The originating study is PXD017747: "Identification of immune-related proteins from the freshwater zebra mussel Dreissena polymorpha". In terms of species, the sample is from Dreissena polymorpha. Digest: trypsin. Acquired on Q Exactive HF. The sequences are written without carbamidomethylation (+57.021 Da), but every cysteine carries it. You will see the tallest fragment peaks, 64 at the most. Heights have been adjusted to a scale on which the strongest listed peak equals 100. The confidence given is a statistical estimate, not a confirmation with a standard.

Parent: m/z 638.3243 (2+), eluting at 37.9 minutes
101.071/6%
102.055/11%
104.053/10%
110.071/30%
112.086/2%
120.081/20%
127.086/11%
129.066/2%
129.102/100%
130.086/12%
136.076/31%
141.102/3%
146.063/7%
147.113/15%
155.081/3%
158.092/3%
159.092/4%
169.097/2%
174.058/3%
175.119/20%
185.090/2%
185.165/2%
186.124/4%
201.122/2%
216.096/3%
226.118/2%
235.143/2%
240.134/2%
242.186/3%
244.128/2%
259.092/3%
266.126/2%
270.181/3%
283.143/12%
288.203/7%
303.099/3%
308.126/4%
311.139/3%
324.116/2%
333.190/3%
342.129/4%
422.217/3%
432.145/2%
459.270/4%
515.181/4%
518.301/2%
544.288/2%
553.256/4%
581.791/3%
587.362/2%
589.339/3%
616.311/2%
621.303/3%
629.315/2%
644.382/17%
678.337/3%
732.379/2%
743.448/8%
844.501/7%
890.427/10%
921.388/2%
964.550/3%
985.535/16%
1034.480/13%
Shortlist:
1) (ac)-MEETVGKGVQR, 0.99
Mods: acetylation on the N-terminus; Chemical formula: C52H90N16O19S; Error: +4.0 ppm; Explained intensity: 23%; Cleavages seen: 8 of 10; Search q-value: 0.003; Protein match: Phorbol-ester/DAG-type domain-containing protein (DPMN_041183, A0A9D4HVZ7); Protein's organism: Dreissena polymorpha; Order not shown by the fragments: G8-Q10
Annotated peaks:
y1: 175.12
y4: 459.27
y5: 587.36
y6: 644.38
y7: 743.45
y8: 844.50
b1: 174.06
b2: 303.10
b3: 432.15
y1-NH3: 158.09
b4-H2O: 515.18
a1: 146.06
prec-H2O 2+: 629.32
Imm-Q: 101.07
Imm-E: 102.06
Imm-M: 104.05
Imm-R-NH3: 112.09